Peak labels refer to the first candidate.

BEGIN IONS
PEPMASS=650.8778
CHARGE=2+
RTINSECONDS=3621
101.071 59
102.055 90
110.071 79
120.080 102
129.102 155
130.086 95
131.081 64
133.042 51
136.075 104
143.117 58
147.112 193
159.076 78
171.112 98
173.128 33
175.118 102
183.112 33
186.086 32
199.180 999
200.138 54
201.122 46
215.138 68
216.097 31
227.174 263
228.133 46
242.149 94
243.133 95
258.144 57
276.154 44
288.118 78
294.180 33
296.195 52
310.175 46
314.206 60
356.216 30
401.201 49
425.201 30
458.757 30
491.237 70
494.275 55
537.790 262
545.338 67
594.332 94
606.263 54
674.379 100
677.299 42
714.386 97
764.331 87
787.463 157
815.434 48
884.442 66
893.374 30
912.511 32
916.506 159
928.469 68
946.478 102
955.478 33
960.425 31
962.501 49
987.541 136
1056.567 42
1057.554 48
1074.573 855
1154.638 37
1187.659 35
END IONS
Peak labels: 102.055 [imm E] | 129.102 [y_1-H2O] | 130.086 [y_1-NH3] | 131.081 [SA-CO internal] | 147.112 [y_1] | 159.076 [SA internal] | 173.128 [IS-CO internal] | 183.112 [IS-H2O internal] | 199.180 [a_2] | 201.122 [IS internal] | 215.138 [EI-CO internal] | 227.174 [b_2] | 243.133 [EI internal] | 258.144 [y_2-H2O] | 276.154 [y_2] | 288.118 [SAE internal] | 296.195 [b_3-H2O] | 314.206 [b_3] | 401.201 [ISAE internal] | 458.757 [y_7++] | 494.275 [y_8++] | 537.790 [y_9++] | 545.338 [y_4] | 594.332 [y_10++] | 674.379 [y_5] | 787.463 [y_6] | 912.511 [b_8] | 916.506 [y_7] | 987.541 [y_8] | 1056.567 [y_9-H2O] | 1057.554 [y_9-NH3] | 1074.573 [y_9] | 1154.638 [b_10] | 1187.659 [y_10]
First choice: LISAEIERIEK 99%
Chemical formula: C57H101N15O19
Calculated mass: 1299.7398 Da
Error: +0.9 ppm
Backbone bonds with an ion: 10 of 10
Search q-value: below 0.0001
Protein match: KH domain-containing, RNA-binding, signal transduction-associated protein 1 (KHDRBS1, A0A671XDZ3)
Neutral mass: 1299.741 Da
Stretches of unproven order: none
Probable co-eluting peptide: LQRELEDATESADAMNR, 3+, precursor 650.31. Ions: 175.118 [y_1] | 242.149 [b_2] | 491.237 [y_4] | 606.263 [y_5] | 677.299 [y_6] | 764.331 [y_7] | 884.442 [b_7] | 893.374 [y_8] | 955.478 [b_8]

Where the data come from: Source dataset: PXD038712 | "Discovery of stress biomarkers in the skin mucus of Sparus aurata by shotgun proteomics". Derived from Sparus aurata. enzyme=trypsin. MS used: Q Exactive.